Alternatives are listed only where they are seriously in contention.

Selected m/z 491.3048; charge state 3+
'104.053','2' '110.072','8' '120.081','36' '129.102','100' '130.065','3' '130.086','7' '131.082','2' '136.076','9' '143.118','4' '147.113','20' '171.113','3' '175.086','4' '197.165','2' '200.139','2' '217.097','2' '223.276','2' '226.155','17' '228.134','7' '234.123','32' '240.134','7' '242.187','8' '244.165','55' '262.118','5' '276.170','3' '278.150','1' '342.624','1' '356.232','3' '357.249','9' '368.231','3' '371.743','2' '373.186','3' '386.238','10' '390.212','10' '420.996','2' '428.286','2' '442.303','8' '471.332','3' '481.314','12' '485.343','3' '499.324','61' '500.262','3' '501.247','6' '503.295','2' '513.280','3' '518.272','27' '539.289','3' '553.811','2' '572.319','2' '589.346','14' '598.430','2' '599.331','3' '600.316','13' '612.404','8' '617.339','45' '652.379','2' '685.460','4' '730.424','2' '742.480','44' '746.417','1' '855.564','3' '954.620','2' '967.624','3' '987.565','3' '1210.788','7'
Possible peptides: {"NFKQVIGSLKIPK": 0.99}
Monoisotopic mass: 1470.8922 Da
Precursor mass error: +0.2 ppm
Intensity explained: 77%
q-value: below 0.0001
Residues the ladder does not order: N1-F2
Peak identities: imm(F) (120.08), y(1)-H2O (129.10), y(1)-NH3 (130.09), internal IG-CO (143.12), y(1) (147.11), internal IG (171.11), internal QV-CO (200.14), y(2)-H2O (226.16), internal QV (228.13), a(2) (234.12), internal LK (242.19), y(2) (244.17), b(2) (262.12), internal FK (276.17), y(3) (357.25), y(7)^2 (371.74), b(3)-NH3 (373.19), internal GSLK (386.24), b(3) (390.21), y(8)^2 (428.29), internal SLKI (442.30), y(4) (485.34), b(4)-H2O (500.26), b(4)-NH3 (501.25), internal FKQV (503.30), b(4) (518.27), a(5) (589.35), y(5) (598.43), b(5)-H2O (599.33), b(5)-NH3 (600.32), b(5) (617.34), y(6) (685.46), b(6) (730.42), y(7) (742.48), y(8) (855.56), b(9) (987.57), y(11) (1210.79)

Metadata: This one is from Nitrososphaera viennensis EN76. Sample conditions: strain: EN76; material: cells; treatment: copper limitation (TETA chelator); time: 13 days; extract: TRIzol protein extract. Protease for the digest: trypsin. The mass spectrometer was Q Exactive Plus. Where isotope peaks gave a fragment's charge, it was converted to its singly charged m/z.